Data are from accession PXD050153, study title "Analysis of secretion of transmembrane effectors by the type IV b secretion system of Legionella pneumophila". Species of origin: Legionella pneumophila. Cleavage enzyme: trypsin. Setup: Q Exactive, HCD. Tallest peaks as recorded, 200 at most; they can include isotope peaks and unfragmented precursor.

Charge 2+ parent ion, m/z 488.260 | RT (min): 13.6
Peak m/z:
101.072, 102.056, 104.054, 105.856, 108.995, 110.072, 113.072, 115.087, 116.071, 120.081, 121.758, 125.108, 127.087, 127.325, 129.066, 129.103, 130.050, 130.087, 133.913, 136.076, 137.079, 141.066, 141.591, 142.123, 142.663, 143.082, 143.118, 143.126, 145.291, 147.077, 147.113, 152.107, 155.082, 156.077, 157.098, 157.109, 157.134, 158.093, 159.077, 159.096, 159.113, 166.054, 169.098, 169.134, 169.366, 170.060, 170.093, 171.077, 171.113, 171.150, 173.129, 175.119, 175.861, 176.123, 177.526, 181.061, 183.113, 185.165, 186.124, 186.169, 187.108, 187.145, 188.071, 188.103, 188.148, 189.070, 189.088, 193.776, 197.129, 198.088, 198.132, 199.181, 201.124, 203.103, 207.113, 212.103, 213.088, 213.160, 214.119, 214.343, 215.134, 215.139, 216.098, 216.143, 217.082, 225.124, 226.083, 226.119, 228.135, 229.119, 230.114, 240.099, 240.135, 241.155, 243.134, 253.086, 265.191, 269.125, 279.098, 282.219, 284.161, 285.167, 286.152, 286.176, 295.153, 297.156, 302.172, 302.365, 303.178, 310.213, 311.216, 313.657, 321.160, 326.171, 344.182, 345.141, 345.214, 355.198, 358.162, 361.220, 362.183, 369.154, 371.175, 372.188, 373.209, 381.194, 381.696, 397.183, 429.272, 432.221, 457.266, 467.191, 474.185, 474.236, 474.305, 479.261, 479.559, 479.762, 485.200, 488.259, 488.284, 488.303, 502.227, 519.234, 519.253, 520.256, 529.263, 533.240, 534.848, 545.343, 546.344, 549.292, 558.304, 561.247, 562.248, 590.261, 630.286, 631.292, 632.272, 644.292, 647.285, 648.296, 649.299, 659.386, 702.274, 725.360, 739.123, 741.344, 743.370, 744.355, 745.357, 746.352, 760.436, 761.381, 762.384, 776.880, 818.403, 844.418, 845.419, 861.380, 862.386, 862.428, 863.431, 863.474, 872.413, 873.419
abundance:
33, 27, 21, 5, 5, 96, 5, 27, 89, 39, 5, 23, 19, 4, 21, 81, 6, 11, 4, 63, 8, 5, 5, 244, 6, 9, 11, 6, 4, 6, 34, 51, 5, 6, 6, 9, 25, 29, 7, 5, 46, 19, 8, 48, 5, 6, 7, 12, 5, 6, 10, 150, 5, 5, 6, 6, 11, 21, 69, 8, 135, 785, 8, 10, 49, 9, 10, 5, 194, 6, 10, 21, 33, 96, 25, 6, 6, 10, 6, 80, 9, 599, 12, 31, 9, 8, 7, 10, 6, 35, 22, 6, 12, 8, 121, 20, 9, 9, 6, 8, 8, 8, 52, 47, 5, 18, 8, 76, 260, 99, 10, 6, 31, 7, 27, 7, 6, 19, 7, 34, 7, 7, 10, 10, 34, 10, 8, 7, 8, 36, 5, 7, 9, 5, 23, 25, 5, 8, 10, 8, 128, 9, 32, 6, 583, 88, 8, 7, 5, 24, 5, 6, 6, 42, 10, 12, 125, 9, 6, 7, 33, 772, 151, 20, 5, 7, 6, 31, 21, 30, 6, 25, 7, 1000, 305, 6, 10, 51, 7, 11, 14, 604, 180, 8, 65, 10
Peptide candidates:
1. ITIESEQR (99%)
Modifications: none | Formula: C40H70N12O16 | Calculated monoisotopic mass: 974.5033 Da | Neutral mass: 974.505 Da
Fragment annotation: {"101.07": "imm Q", "102.06": "imm E", "157.11": "y1-H2O", "158.09": "y1-NH3", "159.10": "y1-NH3 13C", "175.12": "y1", "176.12": "y1 13C", "187.15": "a2", "188.15": "a2 13C", "189.09": "int ES-CO", "197.13": "b2-H2O", "198.13": "b2-H2O 13C", "215.14": "b2", "216.14": "b2 13C", "217.08": "int ES", "225.12": "int IE-H2O", "243.13": "int IE", "285.17": "y2-H2O", "286.15": "y2-NH3", "303.18": "y2", "310.21": "b3-H2O", "311.22": "b3-H2O 13C", "326.17": "int TIE-H2O", "344.18": "int TIE", "345.14": "int SEQ", "372.19": "y6-H2O 2+", "381.19": "y6 2+", "381.70": "y6 2+ 13C", "429.27": "a4", "432.22": "y3", "457.27": "b4", "474.19": "int ESEQ", "488.26": "p 2+", "502.23": "y4-NH3", "519.25": "y4", "520.26": "y4 13C", "630.29": "y5-H2O", "631.29": "y5-H2O 13C", "648.30": "y5", "649.30": "y5 13C", "743.37": "y6-H2O", "744.36": "y6-NH3", "745.36": "y6-NH3 13C", "761.38": "y6", "762.38": "y6 13C", "844.42": "y7-H2O", "845.42": "y7-H2O 13C", "862.43": "y7", "863.43": "y7 13C"}